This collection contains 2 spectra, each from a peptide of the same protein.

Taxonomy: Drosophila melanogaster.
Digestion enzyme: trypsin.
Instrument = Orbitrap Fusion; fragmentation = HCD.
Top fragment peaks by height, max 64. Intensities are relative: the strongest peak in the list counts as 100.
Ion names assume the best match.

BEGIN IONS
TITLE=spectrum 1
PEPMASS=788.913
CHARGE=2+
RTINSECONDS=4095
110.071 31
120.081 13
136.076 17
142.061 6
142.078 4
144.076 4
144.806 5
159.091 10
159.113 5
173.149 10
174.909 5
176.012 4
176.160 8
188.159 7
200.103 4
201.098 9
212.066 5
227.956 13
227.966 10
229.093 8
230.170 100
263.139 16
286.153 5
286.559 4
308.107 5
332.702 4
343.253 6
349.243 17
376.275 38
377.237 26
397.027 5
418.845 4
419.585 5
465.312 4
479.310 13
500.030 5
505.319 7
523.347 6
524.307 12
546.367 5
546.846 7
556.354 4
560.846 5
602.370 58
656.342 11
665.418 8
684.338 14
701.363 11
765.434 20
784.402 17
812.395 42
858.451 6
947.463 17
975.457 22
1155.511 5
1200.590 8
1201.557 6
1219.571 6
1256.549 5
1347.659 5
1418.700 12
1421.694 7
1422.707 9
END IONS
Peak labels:
m/z 120.081: immonium F
m/z 136.076: immonium Y
m/z 230.170: whole tag
m/z 308.107: internal FC[Carbamidomethyl]
m/z 349.243: a1
m/z 376.275: y1
m/z 377.237: b1
m/z 505.319: y2
m/z 524.307: b2
m/z 602.370: y3
m/z 656.342: a3
m/z 684.338: b3
m/z 765.434: y4
m/z 784.402: a4
m/z 812.395: b4
m/z 947.463: a5
m/z 975.457: b5
m/z 1200.590: y7
m/z 1201.557: b7
ID: [TMT6plex]-FFC[Carbamidomethyl]QYPEK[TMT6plex]
Confidence in the match: near certain

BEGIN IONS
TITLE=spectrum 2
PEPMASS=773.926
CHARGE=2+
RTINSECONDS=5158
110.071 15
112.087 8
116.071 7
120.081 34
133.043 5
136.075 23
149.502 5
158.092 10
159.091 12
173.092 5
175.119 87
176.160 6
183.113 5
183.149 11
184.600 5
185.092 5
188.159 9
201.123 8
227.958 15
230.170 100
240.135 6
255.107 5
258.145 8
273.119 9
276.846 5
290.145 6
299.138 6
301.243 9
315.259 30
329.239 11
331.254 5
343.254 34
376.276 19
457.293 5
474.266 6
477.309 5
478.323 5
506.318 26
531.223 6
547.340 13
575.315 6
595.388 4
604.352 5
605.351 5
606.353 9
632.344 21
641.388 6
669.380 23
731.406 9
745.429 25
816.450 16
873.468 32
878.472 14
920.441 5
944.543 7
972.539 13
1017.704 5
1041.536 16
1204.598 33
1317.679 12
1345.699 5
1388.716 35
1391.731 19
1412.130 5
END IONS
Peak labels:
m/z 112.087: immonium R-NH3
m/z 120.081: immonium F
m/z 136.075: immonium Y
m/z 158.092: y1-NH3
m/z 173.092: internal TA
m/z 175.119: y1
m/z 183.113: internal VT-H2O
m/z 201.123: internal VT
m/z 230.170: whole tag
m/z 240.135: internal GVT-H2O
m/z 258.145: internal GVT
m/z 273.119: y2-NH3
m/z 290.145: y2
m/z 315.259: a1
m/z 343.254: b1
m/z 474.266: y4
m/z 478.323: a2
m/z 506.318: b2
m/z 531.223: internal YYFG
m/z 575.315: y5
m/z 641.388: a3
m/z 669.380: b3
m/z 731.406: y7
m/z 816.450: b4
m/z 873.468: b5
m/z 878.472: y8
m/z 944.543: a6
m/z 972.539: b6
m/z 1041.536: y9
m/z 1204.598: y10
ID: [TMT6plex]-LYYFGVTALDR
Confidence in the match: near certain

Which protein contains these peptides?
Not1, isoform H (Not1, A0A0B4LEZ3).